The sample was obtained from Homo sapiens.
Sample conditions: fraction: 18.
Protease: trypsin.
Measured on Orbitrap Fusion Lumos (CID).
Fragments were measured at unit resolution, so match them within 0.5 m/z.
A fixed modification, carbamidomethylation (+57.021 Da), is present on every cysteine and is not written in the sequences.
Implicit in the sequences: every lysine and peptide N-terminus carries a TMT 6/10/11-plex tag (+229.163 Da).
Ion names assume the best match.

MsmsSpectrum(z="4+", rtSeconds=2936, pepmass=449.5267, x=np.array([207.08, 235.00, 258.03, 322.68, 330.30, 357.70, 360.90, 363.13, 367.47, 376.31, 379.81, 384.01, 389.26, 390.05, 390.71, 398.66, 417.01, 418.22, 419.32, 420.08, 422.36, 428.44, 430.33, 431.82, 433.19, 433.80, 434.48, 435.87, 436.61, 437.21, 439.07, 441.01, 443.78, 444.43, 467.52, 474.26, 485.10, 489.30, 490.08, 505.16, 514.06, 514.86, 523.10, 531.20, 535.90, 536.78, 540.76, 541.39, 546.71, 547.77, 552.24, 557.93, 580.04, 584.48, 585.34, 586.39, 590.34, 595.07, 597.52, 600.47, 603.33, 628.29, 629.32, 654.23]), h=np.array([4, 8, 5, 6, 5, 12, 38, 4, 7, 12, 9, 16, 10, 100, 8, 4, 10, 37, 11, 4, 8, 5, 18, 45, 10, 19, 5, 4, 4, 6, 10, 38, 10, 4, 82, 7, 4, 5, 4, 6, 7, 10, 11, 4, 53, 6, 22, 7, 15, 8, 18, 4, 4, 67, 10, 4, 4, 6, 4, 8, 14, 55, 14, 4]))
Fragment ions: 376.31 -> y1 +K; 535.90 -> y5++; 357.70 -> y5+++; 584.48 -> y6++ +P; 418.22 -> b2 +GM; 628.29 -> b4 +PL; 431.82 -> b6++ +PH; 390.05 -> y6+++ or a2; 467.52 -> b7++ or y4++; 419.32 -> b2 13C; 629.32 -> b4 13C
Rank 1: GMPLPHAEKK, probability 99%
Modified residues: only the fixed ones
Calculated mass: 1794.0794 Da
Share of listed intensity explained: 51%
Bonds covered: 5 of 9
Neutral mass: 1794.078 Da
Stretches of unproven order: G1-M2, P3-L4, A7-K9